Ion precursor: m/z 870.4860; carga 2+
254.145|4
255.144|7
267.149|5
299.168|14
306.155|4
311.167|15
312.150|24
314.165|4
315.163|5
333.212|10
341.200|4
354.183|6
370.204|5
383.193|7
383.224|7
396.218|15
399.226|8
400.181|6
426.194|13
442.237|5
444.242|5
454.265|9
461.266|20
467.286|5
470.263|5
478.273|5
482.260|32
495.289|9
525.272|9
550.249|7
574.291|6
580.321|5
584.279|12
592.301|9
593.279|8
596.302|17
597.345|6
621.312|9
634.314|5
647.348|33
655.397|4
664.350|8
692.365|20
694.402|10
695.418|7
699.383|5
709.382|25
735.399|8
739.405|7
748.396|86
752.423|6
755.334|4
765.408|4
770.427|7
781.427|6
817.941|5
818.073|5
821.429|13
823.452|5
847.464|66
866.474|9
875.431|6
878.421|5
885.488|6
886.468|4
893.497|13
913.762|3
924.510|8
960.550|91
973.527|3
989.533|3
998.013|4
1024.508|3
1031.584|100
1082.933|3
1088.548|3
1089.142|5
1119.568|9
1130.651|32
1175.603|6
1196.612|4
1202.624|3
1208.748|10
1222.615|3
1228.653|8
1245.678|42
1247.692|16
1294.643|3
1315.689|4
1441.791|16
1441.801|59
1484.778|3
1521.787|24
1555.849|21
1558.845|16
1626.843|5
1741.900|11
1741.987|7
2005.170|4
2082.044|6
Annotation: 1031.584 (y9), 960.550 (y8), 748.396 (y6), 847.464 (y7), 1441.801 (y13), 1245.678 (y11), 647.348 (y5), 482.260 (PVDVA internal), 1130.651 (y10), 709.382 (b7), 1555.849 (y14), 692.365 (b7-NH3), 461.266 (y4), 396.218 (b4), 311.167 (NPV internal), 299.168 (b3), 893.497 (b9), 426.194 (NPVD internal), 333.212 (y3), 495.289 (b5), 592.301 (b6-H2O), 1228.653 (y11-NH3), 444.242 (y4-NH3), 315.163 (QSV internal)
Candidates:
#1 ALNPVDVALVTWQSVK (prob. 99%)
Modifications: none | Chemical formula: C80H130N20O23 | Calculated monoisotopic mass: 1738.9618 Da | Precursor mass error: -2.5 ppm | Matched intensity: 59%

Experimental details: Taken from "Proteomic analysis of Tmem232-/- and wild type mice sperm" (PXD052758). The sample was taken from Mus musculus. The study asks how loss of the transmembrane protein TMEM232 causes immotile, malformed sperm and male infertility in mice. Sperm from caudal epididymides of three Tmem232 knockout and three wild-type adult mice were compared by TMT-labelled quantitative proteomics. The peptides come from proteins digested with trypsin. MS instrument: timsTOF Pro. Fragment peaks have been charge-reduced to 1+ wherever their charge could be determined.